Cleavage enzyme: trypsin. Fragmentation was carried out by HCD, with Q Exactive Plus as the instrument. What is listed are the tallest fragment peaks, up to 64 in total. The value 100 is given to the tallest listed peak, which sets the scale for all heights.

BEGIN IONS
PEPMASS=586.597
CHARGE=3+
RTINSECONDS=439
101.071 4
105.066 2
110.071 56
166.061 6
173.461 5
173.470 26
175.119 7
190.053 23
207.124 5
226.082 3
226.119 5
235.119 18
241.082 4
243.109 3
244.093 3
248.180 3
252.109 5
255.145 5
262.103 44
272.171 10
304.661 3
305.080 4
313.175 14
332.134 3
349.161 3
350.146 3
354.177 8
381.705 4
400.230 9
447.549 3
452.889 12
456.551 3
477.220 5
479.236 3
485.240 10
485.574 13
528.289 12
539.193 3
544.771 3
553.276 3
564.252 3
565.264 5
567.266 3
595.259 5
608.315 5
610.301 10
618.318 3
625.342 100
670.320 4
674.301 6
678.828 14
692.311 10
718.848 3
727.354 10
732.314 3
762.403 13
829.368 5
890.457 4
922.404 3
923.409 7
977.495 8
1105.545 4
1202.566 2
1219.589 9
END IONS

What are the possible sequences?
(ac)-M(ox)DPHNQSQHPQQPR
Match confidence: confident, 99%
Not ruled out: none close

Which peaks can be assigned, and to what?
- y(1), 175.119
- y(2), 272.171
- y(3), 400.230
- y(4), 528.289
- y(5), 625.342
- y(5)^2+, 313.175
- y(6), 762.403
- y(6)^2+, 381.705
- y(7), 890.457
- y(8), 977.495
- y(9), 1105.545
- y(9)^2+, 553.276
- y(10), 1219.589
- y(10)^2+, 610.301
- y(11)^2+, 678.828
- y(11)^3+, 452.889
- y(12)^2+, 727.354
- y(12)^3+, 485.240
- b(1), 190.053
- b(2), 305.080
- b(4), 539.193
- y(2)-17, 255.145
- y(5)-17, 608.315
- y(5)-17^2+, 304.661
- y(9)-17^2+, 544.771
- y(10)-17, 1202.566
- y(11)-17^2+, 670.320
- y(12)-17^2+, 718.848
- b(2)-64, 241.082
- prec-64^3+, 565.264
- PH-28 internal, 207.124
- PQ internal, 226.119
- PH internal, 235.119
- NQ internal, 243.109
- HN internal, 252.109
- PHN internal, 349.161
- DPH internal, 350.146
- PQQ internal, 354.177
- PHNQ internal, 477.220
- PHNQS internal, 564.252
- PHNQSQ internal, 692.311
- Imm-Q, 101.071
- Imm-H, 110.071
- y(12)^3+ 13C, 485.574